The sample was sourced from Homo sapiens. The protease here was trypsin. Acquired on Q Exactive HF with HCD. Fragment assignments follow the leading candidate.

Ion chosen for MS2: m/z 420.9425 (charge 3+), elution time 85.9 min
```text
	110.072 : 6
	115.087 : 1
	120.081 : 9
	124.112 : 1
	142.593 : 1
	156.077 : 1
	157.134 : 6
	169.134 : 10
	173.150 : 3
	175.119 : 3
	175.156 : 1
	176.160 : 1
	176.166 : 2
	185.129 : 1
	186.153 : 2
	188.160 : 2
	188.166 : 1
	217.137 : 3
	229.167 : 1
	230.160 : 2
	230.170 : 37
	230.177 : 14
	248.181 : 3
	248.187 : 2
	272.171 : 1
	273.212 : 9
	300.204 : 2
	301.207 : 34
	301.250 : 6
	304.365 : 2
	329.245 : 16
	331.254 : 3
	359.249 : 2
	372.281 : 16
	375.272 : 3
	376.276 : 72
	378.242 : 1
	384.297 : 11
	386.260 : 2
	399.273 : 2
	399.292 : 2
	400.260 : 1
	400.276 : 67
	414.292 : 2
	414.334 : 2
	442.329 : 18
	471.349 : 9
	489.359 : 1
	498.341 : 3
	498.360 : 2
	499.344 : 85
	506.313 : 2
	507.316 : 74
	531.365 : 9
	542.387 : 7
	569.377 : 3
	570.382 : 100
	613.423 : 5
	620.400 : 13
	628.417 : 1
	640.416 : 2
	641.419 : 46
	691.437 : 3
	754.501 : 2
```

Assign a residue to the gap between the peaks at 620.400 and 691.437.
The distance between the peaks is 71.037, which fits the residue mass of alanine (A), 71.037.

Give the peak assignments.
[(376.276, "y1"), (507.316, "y2"), (620.400, "y3"), (691.437, "y4"), (301.207, "b1"), (400.276, "b2"), (499.344, "b3"), (570.382, "b4"), (641.419, "b5"), (754.501, "b6"), (359.249, "y1-NH3"), (273.212, "a1"), (372.281, "a2"), (471.349, "a3"), (542.387, "a4"), (613.423, "a5"), (157.134, "int(AL-CO)"), (185.129, "int(AL)"), (230.170, "tag ion")]

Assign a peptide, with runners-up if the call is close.
[+229.1629]-AVVAALMK[+229.1629]
Assignment confidence: 99%

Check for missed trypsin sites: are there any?
Missed cleavages: none.